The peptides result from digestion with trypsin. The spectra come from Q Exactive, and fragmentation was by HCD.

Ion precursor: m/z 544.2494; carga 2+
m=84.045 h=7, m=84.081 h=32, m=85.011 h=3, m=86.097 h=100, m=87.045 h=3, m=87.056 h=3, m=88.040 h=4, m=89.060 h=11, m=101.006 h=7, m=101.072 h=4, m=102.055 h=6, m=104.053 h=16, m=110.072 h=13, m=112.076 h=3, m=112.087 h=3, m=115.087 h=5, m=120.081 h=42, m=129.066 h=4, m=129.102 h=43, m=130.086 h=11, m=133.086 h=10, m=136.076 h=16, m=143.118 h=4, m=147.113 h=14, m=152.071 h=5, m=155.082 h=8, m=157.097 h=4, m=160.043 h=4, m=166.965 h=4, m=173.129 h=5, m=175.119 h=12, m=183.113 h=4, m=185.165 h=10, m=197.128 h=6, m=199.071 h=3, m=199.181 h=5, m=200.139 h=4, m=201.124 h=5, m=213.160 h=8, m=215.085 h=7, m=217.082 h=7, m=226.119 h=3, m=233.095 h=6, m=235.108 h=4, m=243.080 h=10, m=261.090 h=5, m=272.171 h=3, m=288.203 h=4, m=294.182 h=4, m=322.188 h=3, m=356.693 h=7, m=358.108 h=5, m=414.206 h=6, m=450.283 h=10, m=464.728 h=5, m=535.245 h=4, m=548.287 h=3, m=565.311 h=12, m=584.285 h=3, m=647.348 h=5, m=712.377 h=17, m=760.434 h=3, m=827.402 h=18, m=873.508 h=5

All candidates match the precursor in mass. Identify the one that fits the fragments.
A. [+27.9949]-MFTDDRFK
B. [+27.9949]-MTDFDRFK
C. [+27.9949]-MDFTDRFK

B, i.e. [+27.9949]-MTDFDRFK.

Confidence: 0.90
Interpreted peaks: 129.102 = y1-H2O, 120.081 = immonium F, 84.081 = immonium K-NH3, 827.402 = y6, 712.377 = y5, 104.053 = immonium M, 147.113 = y1, 565.311 = y4, 130.086 = y1-NH3, 243.080 = b2-H2O, 450.283 = y3, 356.693 = y5^2, 414.206 = y6^2, 233.095 = a2, 358.108 = b3-H2O, 261.090 = b2, 464.728 = y7^2, 88.040 = immonium D, 160.043 = b1, 535.245 = precursor-H2O^2, 294.182 = y2, 548.287 = y4-NH3, 112.087 = immonium R-NH3